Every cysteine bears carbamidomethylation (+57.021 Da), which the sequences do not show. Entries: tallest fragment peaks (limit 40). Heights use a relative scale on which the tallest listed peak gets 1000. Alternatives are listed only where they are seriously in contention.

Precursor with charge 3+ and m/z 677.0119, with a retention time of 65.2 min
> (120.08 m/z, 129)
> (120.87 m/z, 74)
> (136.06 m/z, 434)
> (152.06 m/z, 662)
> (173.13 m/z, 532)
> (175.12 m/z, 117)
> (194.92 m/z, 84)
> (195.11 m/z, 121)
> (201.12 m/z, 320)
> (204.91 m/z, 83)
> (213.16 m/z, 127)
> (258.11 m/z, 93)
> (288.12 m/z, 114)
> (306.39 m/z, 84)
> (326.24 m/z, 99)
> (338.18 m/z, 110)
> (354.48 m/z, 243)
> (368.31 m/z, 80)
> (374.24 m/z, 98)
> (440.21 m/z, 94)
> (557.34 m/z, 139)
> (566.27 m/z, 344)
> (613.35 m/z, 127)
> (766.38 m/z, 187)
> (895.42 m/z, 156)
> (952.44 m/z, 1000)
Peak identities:
173.13,a2
175.12,y1
201.12,b2
213.16,int VL
288.12,int GET
338.18,y2
566.27,y4
766.38,y6
895.42,y7
952.44,y8
Candidate: TVLDTSYALIGETVNNYR
Reliability: 90%
Molecular formula: C89H141N23O31
Mass error: -1.2 ppm
Matched intensity: 53%
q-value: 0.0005
Source protein: Centromere protein C (CENPC, Q03188)
Residues: 379-396
Species: Homo sapiens
Precursor neutral mass: 2028.014 Da
Order taken from the database: T1-V2, L3-I10, T13-V14

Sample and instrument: The sample under study is from Homo sapiens. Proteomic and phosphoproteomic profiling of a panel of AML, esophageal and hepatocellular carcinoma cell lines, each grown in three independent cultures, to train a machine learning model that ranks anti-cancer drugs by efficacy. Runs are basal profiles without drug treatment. The sample: material: cancer cell line. Cleaved with trypsin. Instrument | Q Exactive Plus.